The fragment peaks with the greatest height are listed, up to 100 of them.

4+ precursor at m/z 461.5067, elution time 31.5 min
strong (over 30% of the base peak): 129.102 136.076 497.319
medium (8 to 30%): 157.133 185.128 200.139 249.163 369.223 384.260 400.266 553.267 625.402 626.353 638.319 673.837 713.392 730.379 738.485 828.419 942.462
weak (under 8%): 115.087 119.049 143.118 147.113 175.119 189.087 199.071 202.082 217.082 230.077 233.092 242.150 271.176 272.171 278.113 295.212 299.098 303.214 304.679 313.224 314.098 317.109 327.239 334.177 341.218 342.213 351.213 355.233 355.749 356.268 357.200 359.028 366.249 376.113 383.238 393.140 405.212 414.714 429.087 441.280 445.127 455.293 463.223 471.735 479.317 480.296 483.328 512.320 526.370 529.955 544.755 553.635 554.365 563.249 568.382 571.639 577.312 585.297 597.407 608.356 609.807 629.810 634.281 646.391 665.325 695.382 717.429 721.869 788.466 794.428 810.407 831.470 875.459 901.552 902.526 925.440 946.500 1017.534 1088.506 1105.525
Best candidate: IAAKIAGLYNDSEPPRK
Estimated confidence: almost certain
PTMs: none
Precursor mass error: -1.2 ppm
Bonds covered: 15 of 16
Protein match: SAGA-associated factor 29 (SGF29, Q96ES7)
Species: Homo sapiens
Annotated peaks:
| m/z | ion |
|---|---|
| 497.319 | y4 |
| 136.076 | imm. Y |
| 129.102 | y1-18 |
| 249.163 | y4^2 |
| 713.392 | y6 |
| 625.402 | b7 |
| 673.837 | y12^2 |
| 828.419 | y7 |
| 157.133 | a2 |
| 400.266 | y3 |
| 942.462 | y8 |
| 384.260 | b4 |
| 185.128 | b2 |
| 553.267 | y9^2 |
| 730.379 | y13^2 |
| 738.485 | b8 |
| 638.319 | y11^2 |
| 200.139 | int. AK |
| 577.312 | y16^3 |
| 471.735 | y8^2 |
| 242.150 | int. IAG |
| 278.113 | int. YN |
| 351.213 | int. PPR |
| 230.077 | int. ND |
| 393.140 | int. YND |
| 1105.525 | y9 |
| 414.714 | y7^2 |
| 271.176 | int. AAK |
| 366.249 | b4-18 |
| 313.224 | int. AKI |
| 925.440 | y8-17 |
| 304.679 | y5-18^2 |
| 597.407 | a7 |
| 529.955 | y14^3 |
| 357.200 | y6^2 |
| 480.296 | y4-17 |
| 303.214 | y2 |
| 299.098 | int. NDS-18 |
| 217.082 | int. SE |
| 553.635 | y15^3 |
| 199.071 | int. SE-18 |
| 544.755 | y9-17^2 |
| 355.233 | int. IAGL |
| 608.356 | y5-18 |
| 463.223 | y8-17^2 |
| 794.428 | y14^2 |
| 810.407 | y7-18 |
| 901.552 | b9 |
| 405.212 | int. AGLY |
| 568.382 | b6 |
| 189.087 | int. SE-28 |
| 629.810 | y11-17^2 |
| 721.869 | y13-17^2 |
| 695.382 | y6-18 |
| 609.807 | y10^2 |
| 202.082 | int. ND-28 |
| 1088.506 | y9-17 |
| 317.109 | int. NDS |
| 383.238 | y3-17 |
| 334.177 | int. GLY |
| 147.113 | y1 |

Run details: The sample is from Homo sapiens. For digestion, trypsin was used. The data were collected using HCD fragmentation.